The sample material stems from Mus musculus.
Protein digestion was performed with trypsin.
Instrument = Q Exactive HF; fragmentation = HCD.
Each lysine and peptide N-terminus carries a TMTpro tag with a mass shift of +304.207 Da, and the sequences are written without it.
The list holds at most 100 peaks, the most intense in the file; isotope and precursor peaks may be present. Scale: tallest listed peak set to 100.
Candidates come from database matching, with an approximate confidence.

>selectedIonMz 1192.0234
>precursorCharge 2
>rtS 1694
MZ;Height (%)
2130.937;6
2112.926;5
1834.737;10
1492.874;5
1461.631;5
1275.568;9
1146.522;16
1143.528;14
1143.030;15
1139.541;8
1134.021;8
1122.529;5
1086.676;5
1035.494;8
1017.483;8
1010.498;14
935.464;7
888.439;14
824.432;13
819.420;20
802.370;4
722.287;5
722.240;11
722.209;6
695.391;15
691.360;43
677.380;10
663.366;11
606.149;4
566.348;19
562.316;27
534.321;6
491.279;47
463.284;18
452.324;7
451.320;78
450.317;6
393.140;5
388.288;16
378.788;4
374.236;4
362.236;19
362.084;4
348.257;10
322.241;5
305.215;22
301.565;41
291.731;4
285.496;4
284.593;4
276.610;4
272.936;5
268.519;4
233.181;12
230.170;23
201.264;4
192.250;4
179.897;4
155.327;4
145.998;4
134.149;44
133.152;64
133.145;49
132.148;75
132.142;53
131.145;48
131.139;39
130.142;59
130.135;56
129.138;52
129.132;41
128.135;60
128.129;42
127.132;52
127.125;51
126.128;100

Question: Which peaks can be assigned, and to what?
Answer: 451.320 [y1]; 566.348 [y2]; 695.391 [y3]; 824.432 [y4]; 1010.498 [y6]; 1139.541 [y7]; 362.236 [b1]; 491.279 [b2]; 562.316 [b3]; 691.360 [b4]; 819.420 [b5]; 677.380 [y3-H2O]; 935.464 [y5-H2O]; 888.439 [b6-H3PO4]; 1017.483 [b7-H3PO4]; 1146.522 [b8-H3PO4]; 1275.568 [b9-H3PO4]; 1461.631 [b11-H3PO4]; 1834.737 [b14-H3PO4]; 463.284 [a2]; 534.321 [a3]; 663.366 [a4]; 1143.030 [p-H3PO4++]; 305.215 [cleaved tag]; 126.128 [reporter ion]; 127.125 [reporter ion]; 127.132 [reporter ion]; 128.129 [reporter ion]; 128.135 [reporter ion]; 129.132 [reporter ion]; 129.138 [reporter ion]; 130.135 [reporter ion]; 130.142 [reporter ion]; 131.139 [reporter ion]; 131.145 [reporter ion]; 132.142 [reporter ion]; 132.148 [reporter ion]; 133.145 [reporter ion]; 133.152 [reporter ion]; 134.149 [reporter ion]; 452.324 [y1 13C]; 1143.528 [p-H3PO4++ 13C]

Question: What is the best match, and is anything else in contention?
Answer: GEAEQS[+79.9663]EEEGEEEDK
Estimated confidence: secure, 99%
Could also be: n/a

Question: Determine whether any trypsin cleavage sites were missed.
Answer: None present.